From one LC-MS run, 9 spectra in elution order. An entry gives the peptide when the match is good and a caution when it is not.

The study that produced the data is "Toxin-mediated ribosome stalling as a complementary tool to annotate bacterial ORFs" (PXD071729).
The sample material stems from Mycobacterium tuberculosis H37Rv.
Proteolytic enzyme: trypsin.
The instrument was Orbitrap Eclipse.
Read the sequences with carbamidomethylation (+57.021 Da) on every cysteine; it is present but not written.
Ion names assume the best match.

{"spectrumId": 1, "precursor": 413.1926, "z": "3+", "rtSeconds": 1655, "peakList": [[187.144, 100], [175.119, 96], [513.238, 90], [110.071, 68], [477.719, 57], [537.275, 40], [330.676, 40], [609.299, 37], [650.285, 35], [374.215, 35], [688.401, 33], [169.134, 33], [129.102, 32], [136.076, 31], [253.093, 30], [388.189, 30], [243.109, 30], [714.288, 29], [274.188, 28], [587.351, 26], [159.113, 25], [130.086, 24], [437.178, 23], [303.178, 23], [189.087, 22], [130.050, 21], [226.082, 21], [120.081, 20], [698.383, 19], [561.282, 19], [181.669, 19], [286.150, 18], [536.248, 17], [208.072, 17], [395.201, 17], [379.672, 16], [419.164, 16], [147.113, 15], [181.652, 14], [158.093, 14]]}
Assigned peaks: 175.119 [y1], 303.178 [y2], 374.215 [y3], 537.275 [y4], 253.093 [b2], 158.093 [y1-NH3], 286.150 [y2-NH3], 437.178 [b4-H2O], 536.248 [b5-H2O], 110.071 [H immonium], 136.076 [Y immonium]
Putative peptide: DHTTVM(ox)YAQR
Posterior probability: 99%
Backbone bonds with an ion: 5 of 9
Species: Mycobacterium tuberculosis

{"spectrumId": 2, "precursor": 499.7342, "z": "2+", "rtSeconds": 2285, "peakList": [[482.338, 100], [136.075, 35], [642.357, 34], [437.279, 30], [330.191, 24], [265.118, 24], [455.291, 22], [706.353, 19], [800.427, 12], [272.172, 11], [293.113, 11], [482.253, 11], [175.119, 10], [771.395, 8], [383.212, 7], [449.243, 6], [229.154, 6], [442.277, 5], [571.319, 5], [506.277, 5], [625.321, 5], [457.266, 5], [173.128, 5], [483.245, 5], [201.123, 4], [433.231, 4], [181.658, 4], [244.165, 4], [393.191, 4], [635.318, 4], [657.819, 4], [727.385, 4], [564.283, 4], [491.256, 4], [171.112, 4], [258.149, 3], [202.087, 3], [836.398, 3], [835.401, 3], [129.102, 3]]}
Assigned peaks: 175.119 [y1], 393.191 [y3], 506.277 [y4], 635.318 [y5], 706.353 [y6], 835.401 [y7], 293.113 [b2], 442.277 [y4-CH4SO], 571.319 [y5-CH4SO], 642.357 [y6-CH4SO], 771.395 [y7-CH4SO], 265.118 [a2], 136.075 [Y immonium], 836.398 [y7+i]
Putative peptide: YEAELAM(ox)R
Posterior probability: 99%
Backbone bonds with an ion: 6 of 7

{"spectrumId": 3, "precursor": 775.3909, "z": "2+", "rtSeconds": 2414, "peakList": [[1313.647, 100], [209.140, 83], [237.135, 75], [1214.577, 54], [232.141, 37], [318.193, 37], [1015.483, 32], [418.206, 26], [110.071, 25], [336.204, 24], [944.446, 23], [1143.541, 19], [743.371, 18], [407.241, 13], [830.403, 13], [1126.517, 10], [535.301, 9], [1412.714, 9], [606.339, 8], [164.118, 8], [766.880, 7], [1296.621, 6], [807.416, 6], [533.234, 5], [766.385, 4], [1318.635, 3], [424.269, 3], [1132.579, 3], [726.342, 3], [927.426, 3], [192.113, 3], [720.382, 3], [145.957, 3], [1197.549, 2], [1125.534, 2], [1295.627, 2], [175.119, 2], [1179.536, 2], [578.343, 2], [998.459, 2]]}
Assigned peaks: 175.119 [y1], 232.141 [y2], 418.206 [y4], 533.234 [y5], 743.371 [y7], 830.403 [y8], 944.446 [y9], 1015.483 [y10], 1143.541 [y11], 1214.577 [y12], 1313.647 [y13], 1412.714 [y14], 237.135 [b2], 336.204 [b3], 407.241 [b4], 535.301 [b5], 606.339 [b6], 720.382 [b7], 807.416 [b8], 1132.579 [b11], 1318.635 [b13], 726.342 [y7-NH3], 927.426 [y9-NH3], 998.459 [y10-NH3], 1125.534 [y11-H2O], 1126.517 [y11-NH3], 1197.549 [y12-NH3], 1295.627 [y13-H2O], 1296.621 [y13-NH3], 318.193 [b3-H2O], 209.140 [a2], 578.343 [a6], 766.385 [prec-H2O(2+)], 766.880 [prec-NH3(2+)], 110.071 [H immonium]
Putative peptide: HVVAQANSPIDADGR
Posterior probability: 99%
Backbone bonds with an ion: 12 of 14
Species: Mycobacterium tuberculosis

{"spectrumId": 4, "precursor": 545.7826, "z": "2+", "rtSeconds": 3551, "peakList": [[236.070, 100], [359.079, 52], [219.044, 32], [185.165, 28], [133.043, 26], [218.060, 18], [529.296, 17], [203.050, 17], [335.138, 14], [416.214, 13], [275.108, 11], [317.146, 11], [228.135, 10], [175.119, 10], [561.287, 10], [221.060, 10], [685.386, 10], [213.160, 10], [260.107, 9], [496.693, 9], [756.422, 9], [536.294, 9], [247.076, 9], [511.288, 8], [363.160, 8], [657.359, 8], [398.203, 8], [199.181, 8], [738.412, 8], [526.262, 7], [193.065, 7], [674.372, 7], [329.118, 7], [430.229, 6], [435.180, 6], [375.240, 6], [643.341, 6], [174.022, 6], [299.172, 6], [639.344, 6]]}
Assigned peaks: 236.070 [y2], 335.138 [y3], 213.160 [b2], 529.296 [b6], 685.386 [b8], 756.422 [b9], 218.060 [y2-H2O], 511.288 [b6-H2O], 738.412 [b9-H2O], 185.165 [a2], 228.135 [int. AVG], 299.172 [int. AAVG], 317.146 [int. SSAA], 133.043 [C(cam) immonium]
Putative peptide: LVSSAAVGAVCG
Posterior probability: 90%
Backbone bonds with an ion: 5 of 11
Species: Mycobacterium tuberculosis

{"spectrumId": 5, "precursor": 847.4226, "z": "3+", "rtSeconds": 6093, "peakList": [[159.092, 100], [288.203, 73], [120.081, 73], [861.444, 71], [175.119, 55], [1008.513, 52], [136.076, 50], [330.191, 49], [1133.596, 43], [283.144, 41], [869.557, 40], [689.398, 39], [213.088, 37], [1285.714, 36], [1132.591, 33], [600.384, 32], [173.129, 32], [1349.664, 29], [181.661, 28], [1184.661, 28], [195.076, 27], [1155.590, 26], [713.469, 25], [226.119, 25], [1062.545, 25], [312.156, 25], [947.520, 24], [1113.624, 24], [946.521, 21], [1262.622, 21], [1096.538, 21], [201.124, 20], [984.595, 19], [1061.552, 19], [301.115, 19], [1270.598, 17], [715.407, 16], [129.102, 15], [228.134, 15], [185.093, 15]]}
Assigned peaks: 600.384 [y5], 713.469 [y6], 869.557 [y8], 984.595 [y9], 1113.624 [y10], 1184.661 [y11], 1285.714 [y12], 1155.590 [y21(2+)], 129.102 [y1-H2O], 213.088 [b2-H2O], 312.156 [b3-H2O], 301.115 [int. DNA], 120.081 [F immonium], 136.076 [Y immonium]
Putative peptide: ETVVDNAFESYTAEDGVISIRPK
Posterior probability: 90%
Backbone bonds with an ion: 8 of 22
Species: Mycobacterium tuberculosis

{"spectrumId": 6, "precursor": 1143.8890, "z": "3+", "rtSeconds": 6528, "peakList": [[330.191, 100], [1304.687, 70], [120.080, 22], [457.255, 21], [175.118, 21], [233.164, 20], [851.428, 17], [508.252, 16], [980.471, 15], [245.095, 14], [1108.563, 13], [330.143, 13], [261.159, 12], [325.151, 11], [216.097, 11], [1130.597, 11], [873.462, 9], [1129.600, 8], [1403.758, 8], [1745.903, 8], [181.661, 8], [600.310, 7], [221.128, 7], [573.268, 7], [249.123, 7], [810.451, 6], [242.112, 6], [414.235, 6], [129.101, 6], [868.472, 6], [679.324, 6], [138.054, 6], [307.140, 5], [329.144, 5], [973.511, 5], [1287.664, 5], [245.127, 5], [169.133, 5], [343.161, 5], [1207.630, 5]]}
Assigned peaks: 175.118 [y1], 508.252 [y4], 851.428 [y7], 980.471 [y8], 1108.563 [y9], 1207.630 [y10], 1304.687 [y11], 1403.758 [y12], 1745.903 [y16], 873.462 [y16(2+)], 261.159 [b2], 1287.664 [y11-NH3], 573.268 [b5-NH3], 233.164 [a2], 216.097 [int. SQ], 221.128 [int. FT-CO], 242.112 [int. PGS], 249.123 [int. FT], 329.144 [int. AEQ], 330.143 [int. SQN], 343.161 [int. PGST], 120.080 [F immonium]
Putative peptide: FLSQNMMAAEQFTGQPGSTVPVKETIEAFDR
Posterior probability: 90%
Backbone bonds with an ion: 10 of 30
Species: Mycobacterium tuberculosis

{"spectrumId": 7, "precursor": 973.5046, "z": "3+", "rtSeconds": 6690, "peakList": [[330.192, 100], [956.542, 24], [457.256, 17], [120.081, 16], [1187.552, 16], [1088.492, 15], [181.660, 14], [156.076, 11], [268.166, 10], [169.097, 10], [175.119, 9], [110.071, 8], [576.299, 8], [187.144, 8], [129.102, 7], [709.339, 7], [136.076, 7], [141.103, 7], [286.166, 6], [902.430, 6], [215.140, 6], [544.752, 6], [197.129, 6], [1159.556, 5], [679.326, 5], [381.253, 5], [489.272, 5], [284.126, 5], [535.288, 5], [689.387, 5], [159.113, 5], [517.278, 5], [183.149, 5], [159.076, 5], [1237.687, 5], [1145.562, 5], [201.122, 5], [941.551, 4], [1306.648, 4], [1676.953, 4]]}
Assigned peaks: 489.272 [y4], 576.299 [y5], 689.387 [y6], 956.542 [y9], 215.140 [b2], 902.430 [b8], 1088.492 [b10], 544.752 [b10(2+)], 1187.552 [b11], 129.102 [y1-H2O], 197.129 [b2-H2O], 709.339 [b13-H2O(2+)], 187.144 [a2], 268.166 [int. PAV], 381.253 [int. LPAV], 120.081 [F immonium]
Putative peptide: ITGERETDEGVFTLEATLPAVISVNEK
Posterior probability: 90%
Backbone bonds with an ion: 8 of 26
Species: Mycobacterium tuberculosis

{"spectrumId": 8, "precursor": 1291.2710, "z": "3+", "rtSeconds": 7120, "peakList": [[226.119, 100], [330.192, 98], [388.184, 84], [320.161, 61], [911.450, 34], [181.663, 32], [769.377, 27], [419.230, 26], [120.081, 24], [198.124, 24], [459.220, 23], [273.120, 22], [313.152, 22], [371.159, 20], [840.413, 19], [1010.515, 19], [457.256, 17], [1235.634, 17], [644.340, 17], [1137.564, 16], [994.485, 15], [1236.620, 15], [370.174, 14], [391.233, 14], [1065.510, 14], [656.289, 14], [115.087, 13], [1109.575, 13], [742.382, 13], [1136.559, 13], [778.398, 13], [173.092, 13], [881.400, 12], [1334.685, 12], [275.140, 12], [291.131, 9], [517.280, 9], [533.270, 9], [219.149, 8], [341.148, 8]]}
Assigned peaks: 291.131 [y3], 388.184 [y4], 459.220 [y5], 173.092 [b2], 320.161 [b3], 419.230 [b4], 644.340 [b6], 273.120 [y3-H2O], 370.174 [y4-H2O], 371.159 [y4-NH3], 391.233 [a4], 313.152 [int. PQS], 120.081 [F immonium]
Putative peptide: TAFVPQPGPSTSEIAAVVAELSDGAGAQEETDSAEAPQSG
Posterior probability: 60%

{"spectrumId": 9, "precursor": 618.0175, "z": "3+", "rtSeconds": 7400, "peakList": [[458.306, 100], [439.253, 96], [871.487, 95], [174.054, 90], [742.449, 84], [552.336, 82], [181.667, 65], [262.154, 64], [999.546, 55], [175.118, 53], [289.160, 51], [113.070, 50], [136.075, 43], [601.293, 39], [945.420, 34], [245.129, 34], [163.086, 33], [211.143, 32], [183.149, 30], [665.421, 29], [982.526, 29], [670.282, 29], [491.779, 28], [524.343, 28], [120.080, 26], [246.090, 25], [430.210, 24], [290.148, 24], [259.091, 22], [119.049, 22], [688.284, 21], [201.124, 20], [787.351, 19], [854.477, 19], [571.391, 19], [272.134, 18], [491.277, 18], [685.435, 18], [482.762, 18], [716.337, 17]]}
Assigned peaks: 175.118 [y1], 458.306 [y4], 571.391 [y5], 685.435 [y6], 742.449 [y7], 871.487 [y8], 999.546 [y9], 854.477 [y8-NH3], 982.526 [y9-NH3], 491.277 [y9-H2O(2+)], 491.779 [y9-NH3(2+)], 439.253 [int. PLLD], 552.336 [int. PLLDL], 665.421 [int. PLLDLI]
Putative peptide: GMPLLDLIQEGNLGLIR
Posterior probability: 90%
Backbone bonds with an ion: 7 of 16
Species: Mycobacterium tuberculosis